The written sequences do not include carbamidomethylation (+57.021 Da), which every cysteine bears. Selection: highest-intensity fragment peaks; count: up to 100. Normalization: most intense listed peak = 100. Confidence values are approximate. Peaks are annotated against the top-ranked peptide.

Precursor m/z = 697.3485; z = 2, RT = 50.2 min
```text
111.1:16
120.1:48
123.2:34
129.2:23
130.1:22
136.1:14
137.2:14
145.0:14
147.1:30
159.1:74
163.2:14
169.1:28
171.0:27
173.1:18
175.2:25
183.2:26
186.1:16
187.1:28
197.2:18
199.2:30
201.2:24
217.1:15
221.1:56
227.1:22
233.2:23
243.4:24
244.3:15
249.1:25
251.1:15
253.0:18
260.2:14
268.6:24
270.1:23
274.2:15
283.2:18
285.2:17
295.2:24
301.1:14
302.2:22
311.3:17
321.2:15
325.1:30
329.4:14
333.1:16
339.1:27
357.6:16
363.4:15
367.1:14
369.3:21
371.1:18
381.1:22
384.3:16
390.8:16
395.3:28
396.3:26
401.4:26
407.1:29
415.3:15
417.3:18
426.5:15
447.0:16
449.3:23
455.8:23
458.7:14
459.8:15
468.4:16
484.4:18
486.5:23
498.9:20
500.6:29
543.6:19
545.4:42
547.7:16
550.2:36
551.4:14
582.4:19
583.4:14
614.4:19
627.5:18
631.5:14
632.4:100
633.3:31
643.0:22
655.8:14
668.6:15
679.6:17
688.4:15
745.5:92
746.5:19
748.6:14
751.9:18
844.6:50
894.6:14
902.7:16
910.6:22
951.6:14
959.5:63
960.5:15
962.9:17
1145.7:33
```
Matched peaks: y1 (175.2); y4 (545.4); y5 (632.4); y6 (745.5); y7 (844.6); y8 (959.5); y9 (1145.7); b2 (249.1); b4 (550.2); b3-H2O (417.3); a2 (221.1); p-H2O²⁺ (688.4); immonium F (120.1); immonium W (159.1); y5+i (633.3); y6+i (746.5); y8+i (960.5)
Call: TFWDVISPSWR
Confidence in the match: 0.99
Competing matches: nothing close
Modifications: none
Molecular formula: C67H92N16O17
Calculated mass: 1392.6826 Da
Intensity explained: 32%
From protein: Phenylalanine--tRNA ligase beta subunit (pheT, P57230)
Order not shown by the fragments: T1-F2, P8-W10

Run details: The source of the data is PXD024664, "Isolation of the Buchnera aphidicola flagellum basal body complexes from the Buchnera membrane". The material is from Buchnera aphidicola str. APS (Acyrthosiphon pisum). The sample: strain: APS (symbiont of Acyrthosiphon pisum); material: Buchnera cells isolated from pea aphids; host: Acyrthosiphon pisum line LSR1, 4th instar. The digesting enzyme was trypsin. The instrument used was Orbitrap Fusion. Fragments were measured at unit resolution, so match them within 0.5 m/z.